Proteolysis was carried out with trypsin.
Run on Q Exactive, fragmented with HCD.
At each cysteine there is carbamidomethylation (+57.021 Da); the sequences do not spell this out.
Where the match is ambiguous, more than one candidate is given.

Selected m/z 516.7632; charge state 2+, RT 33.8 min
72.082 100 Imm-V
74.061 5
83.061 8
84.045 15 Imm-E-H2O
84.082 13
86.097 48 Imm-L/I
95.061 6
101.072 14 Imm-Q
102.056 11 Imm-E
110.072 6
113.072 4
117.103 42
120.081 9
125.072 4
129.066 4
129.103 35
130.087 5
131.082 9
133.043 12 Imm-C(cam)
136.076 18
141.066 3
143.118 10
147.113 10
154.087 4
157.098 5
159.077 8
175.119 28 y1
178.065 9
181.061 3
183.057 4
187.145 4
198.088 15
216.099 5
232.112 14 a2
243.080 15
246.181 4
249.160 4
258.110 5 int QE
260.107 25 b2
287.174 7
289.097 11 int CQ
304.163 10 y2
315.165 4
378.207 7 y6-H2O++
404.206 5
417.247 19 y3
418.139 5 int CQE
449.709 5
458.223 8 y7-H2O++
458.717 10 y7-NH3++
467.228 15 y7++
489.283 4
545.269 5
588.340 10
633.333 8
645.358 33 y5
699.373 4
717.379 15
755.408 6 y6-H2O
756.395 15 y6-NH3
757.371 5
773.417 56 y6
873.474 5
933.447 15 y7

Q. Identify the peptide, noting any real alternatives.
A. VCQEVLER (99%)

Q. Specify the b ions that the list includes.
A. b2.

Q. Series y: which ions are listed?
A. y1, y2, y3, y5, y6 and y7.